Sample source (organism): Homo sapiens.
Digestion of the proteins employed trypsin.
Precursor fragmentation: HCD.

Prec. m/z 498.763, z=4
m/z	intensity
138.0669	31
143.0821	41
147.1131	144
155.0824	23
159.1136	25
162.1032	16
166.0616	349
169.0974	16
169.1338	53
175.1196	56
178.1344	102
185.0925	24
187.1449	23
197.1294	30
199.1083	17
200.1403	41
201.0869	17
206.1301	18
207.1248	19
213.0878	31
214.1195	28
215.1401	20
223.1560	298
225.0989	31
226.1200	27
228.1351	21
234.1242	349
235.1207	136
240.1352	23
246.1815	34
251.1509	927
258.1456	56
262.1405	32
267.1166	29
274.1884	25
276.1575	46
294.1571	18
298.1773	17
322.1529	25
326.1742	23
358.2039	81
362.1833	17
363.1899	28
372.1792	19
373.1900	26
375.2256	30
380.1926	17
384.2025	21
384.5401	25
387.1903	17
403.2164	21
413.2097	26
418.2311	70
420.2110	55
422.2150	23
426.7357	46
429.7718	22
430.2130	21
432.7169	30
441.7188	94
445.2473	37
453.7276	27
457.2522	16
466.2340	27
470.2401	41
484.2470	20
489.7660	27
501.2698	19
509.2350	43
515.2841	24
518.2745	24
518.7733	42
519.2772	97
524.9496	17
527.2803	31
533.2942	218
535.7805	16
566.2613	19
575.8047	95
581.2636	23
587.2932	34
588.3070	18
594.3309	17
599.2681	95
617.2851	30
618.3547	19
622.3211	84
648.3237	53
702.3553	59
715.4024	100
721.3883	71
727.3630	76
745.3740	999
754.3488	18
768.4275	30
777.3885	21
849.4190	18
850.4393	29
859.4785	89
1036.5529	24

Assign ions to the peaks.
- 147.11: y1
- 418.23: y4
- 519.28: y5
- 618.35: y6
- 715.40: y7
- 358.20: y7²⁺
- 426.74: y8²⁺
- 1036.55: y10
- 518.77: y10²⁺
- 235.12: b2
- 322.15: b3
- 518.27: b5
- 422.22: b8²⁺
- 527.28: b10²⁺
- 501.27: y5-H2O
- 403.22: b4-H2O
- 587.29: b6-H2O
- 413.21: b8-H2O²⁺
- 207.12: a2
- 294.16: a3

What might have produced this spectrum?
PHSVPSHTLPSHPVTPSSK (prob. 0.99)